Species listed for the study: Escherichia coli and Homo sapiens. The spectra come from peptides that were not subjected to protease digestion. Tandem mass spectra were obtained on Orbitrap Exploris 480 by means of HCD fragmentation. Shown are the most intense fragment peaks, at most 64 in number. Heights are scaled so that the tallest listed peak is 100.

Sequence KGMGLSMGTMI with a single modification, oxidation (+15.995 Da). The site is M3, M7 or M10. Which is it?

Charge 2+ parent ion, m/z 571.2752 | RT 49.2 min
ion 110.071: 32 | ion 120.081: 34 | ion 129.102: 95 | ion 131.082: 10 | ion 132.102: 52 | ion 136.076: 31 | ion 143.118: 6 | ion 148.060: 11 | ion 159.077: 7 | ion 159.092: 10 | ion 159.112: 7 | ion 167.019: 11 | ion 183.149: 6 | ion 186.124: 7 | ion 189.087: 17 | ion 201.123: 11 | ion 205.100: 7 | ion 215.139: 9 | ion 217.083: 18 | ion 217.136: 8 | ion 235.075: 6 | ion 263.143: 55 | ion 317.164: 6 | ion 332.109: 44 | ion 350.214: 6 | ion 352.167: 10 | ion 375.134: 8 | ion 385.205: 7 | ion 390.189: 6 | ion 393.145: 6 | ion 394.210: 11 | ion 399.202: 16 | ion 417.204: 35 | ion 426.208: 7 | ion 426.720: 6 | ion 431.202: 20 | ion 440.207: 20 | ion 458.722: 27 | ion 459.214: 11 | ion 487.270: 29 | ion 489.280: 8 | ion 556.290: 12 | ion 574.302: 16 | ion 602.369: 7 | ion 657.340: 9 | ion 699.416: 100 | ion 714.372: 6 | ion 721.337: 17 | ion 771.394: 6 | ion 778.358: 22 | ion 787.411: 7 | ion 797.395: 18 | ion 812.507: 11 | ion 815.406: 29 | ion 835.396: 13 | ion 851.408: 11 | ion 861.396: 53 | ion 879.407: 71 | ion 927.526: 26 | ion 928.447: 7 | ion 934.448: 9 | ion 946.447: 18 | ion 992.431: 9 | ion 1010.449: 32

On the basis of y2+ at 263.143, b8+ at 778.358 and b9+ at 879.407, the site that fits is M7, not M10. b3+ at 317.164, b5+ at 487.270 and b6+ at 574.302: consistent with M7, not with M3. The location is M7: KGMGLSM[+15.9949]GTMI.

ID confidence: firm
Ion assignments: 879.407 b9+, 263.143 y2+, 861.396 b9-H2O+, 132.102 y1+, 1010.449 b10+, 815.406 b9-CH4SO+, 487.270 b5+, 778.358 b8+, 440.207 b9++, 431.202 b9-H2O++, 946.447 b10-CH4SO+, 721.337 b7+, 574.302 b6+, 556.290 b6-H2O+, 851.408 a9+, 352.167 b7-H2O++, 657.340 b7-CH4SO+, 992.431 b10-H2O+, 186.124 b2+, 317.164 b3+, 393.145 int SM[+15.9949]GT